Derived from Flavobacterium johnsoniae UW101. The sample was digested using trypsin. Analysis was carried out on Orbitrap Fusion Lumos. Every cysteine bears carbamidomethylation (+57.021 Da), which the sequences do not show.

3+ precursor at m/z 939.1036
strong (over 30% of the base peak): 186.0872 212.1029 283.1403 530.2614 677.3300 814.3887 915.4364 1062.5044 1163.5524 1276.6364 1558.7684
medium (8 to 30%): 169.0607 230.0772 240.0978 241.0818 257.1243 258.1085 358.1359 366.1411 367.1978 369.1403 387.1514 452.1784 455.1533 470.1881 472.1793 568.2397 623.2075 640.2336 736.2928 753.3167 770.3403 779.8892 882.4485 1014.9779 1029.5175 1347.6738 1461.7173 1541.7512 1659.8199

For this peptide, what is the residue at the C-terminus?
K (lysine).

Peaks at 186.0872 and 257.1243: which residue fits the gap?
Observed difference: 71.0371. Matching residue: alanine (A). Residue mass: 71.0371.

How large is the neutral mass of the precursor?
Taking the proton mass 1.00728 off the m/z and then multiplying by 3 gives 2814.289 Da.

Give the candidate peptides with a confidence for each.
ANAGNDNIQEETPNALTFTHFYGYK
Certainty: 99%
Also possible: n/a

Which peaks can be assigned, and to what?
367.1978 -> y3 | 530.2614 -> y4 | 677.3300 -> y5 | 814.3887 -> y6 | 915.4364 -> y7 | 1062.5044 -> y8 | 1163.5524 -> y9 | 1276.6364 -> y10 | 1347.6738 -> y11 | 1461.7173 -> y12 | 1558.7684 -> y13 | 779.8892 -> y13++ | 1659.8199 -> y14 | 186.0872 -> b2 | 257.1243 -> b3 | 770.3403 -> b8 | 1541.7512 -> y13-NH3 | 1014.9779 -> y17-NH3++ | 169.0607 -> b2-NH3 | 240.0978 -> b3-NH3 | 640.2336 -> b7-NH3 | 753.3167 -> b8-NH3 | 212.1029 -> int PN | 230.0772 -> int ND | 258.1085 -> int QE | 283.1403 -> int PNA | 358.1359 -> int AGND | 369.1403 -> int QEE-H2O | 387.1514 -> int QEE

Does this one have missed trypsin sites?
Missed cleavages: none.

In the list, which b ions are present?
b2, b3 and b8.

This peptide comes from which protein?
Uncharacterized protein (Fjoh_2059, A5FI83), residues 1549 to 1573.